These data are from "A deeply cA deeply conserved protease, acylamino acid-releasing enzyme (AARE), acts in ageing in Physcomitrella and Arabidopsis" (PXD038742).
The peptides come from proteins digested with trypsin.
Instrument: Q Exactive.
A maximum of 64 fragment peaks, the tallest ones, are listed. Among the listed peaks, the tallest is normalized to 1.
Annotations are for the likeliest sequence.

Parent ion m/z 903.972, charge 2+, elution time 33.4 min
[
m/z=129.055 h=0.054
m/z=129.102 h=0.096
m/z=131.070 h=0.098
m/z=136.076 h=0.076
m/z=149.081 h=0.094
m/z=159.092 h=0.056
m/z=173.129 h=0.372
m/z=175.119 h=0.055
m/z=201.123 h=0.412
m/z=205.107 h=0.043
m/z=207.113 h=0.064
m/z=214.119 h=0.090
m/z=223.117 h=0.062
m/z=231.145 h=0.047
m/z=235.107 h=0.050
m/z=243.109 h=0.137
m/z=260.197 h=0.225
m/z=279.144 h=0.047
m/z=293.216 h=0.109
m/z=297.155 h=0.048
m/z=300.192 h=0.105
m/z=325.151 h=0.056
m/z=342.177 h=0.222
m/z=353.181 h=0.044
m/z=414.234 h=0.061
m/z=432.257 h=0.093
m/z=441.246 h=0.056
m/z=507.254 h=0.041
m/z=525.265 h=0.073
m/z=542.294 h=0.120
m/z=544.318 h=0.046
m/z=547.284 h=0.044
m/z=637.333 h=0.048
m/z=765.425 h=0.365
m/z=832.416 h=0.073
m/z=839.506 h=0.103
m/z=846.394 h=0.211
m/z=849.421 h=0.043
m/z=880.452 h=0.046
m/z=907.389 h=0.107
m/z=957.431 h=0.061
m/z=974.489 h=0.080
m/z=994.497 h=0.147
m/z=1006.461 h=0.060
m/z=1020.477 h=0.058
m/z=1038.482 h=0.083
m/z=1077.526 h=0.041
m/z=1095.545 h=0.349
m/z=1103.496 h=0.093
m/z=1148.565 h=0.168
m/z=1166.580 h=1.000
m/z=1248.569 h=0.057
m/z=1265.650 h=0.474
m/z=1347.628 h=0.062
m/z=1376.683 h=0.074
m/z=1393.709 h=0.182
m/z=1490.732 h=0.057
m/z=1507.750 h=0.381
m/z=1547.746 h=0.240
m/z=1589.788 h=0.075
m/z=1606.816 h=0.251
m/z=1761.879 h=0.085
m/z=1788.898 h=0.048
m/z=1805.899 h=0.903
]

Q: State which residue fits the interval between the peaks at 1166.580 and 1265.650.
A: The peaks are 99.070 apart, matching valine (V) with residue mass 99.068.

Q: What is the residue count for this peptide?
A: It has 16 residues.

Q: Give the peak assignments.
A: 129.102 y1-H2O; 136.076 immonium Y; 173.129 a2; 201.123 b2; 214.119 internal VN; 243.109 internal NQ; 260.197 y2; 300.192 b3; 342.177 internal VNQ; 414.234 b4; 441.246 internal VVNQ; 525.265 b5-NH3; 542.294 b5; 765.425 y6; 880.452 y7; 994.497 y8; 1077.526 y9-H2O; 1095.545 y9; 1148.565 y10-H2O; 1166.580 y10; 1265.650 y11; 1376.683 y12-NH3; 1393.709 y12; 1490.732 y13-NH3; 1507.750 y13; 1547.746 b14; 1589.788 y14-NH3; 1606.816 y14

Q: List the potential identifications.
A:
* TVVNQVATNDYRADLK (prob. 99%)

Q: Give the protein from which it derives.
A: Ribosomal eL28/Mak16 domain-containing protein (LOC112294478, A0A2K1J3W5, Physcomitrium patens), residues 99 to 114.

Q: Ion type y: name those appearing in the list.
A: y2, y6, y7, y8, y9, y10, y11, y12, y13 and y14.

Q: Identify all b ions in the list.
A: b2, b3, b4, b5 and b14.

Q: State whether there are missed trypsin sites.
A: Cleavage did not occur after R12; the total is 1.